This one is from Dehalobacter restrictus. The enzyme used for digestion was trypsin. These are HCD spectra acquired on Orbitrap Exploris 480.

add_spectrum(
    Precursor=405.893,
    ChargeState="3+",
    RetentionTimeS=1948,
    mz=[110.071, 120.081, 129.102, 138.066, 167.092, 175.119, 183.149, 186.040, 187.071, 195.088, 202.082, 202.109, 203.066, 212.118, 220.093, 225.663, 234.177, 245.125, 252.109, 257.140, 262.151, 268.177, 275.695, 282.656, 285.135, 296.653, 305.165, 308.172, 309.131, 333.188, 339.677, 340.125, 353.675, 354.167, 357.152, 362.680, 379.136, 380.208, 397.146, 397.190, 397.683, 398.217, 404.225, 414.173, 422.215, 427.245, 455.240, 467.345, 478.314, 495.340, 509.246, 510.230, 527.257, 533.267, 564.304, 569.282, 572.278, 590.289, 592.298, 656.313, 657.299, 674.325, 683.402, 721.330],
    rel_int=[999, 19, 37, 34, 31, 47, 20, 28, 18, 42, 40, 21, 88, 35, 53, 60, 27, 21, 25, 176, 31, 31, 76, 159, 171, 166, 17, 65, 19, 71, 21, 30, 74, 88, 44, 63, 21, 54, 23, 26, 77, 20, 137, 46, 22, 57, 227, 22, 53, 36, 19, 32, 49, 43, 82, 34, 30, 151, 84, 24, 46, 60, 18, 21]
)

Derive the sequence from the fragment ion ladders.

A precursor at m/z 405.893 with charge 3+ means a neutral mass of 1214.657 Da.

Series: y; read from: C-terminus; start: water plus a proton (19.018):
y1 175.119: +156.101 = R
y2 262.151: +87.032 = S
y3 333.188: +71.037 = A
y4 404.225: +71.037 = A
y5 533.267: +129.042 = E
y6 590.289: +57.022 = G
y7 721.330: +131.041 = M
Step from the final y ion to the whole peptide (MH+): 494.33 = a gap, left open

The b ladder begins at 1.007 (a proton) and is read from the N-terminus:
b ion 495.340: +494.333 = a gap, left open
b ion 683.402: +188.062 = possibly G + M, or S + T (order not shown)

Together the steps give <494.333>MGEAASR, with each open stretch written as its mass.

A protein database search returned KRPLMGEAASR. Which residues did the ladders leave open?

Gap 494.333 -> KRPL (494.333)
Calculated mass 1214.655 Da; observed 1214.657 Da.

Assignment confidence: confident, 99%
Peak labels:
y1 175.12
y2 262.15
y3 333.19
y4 404.23
y5 533.27
y6 590.29
y7 721.33
b4 495.34
b6 683.40
y2-17 245.13
y6-18 572.28
b2-17 268.18
b4-17 478.31
b7-17(2+) 398.22
a4 467.35
Probable second peptide in the scan: HFLGHNS/2 at m/z 406.20, with y2 220.09, b2 285.14, y3 357.15, y4 414.17, b4 455.24, y5 527.26, b5 592.30, y6 674.33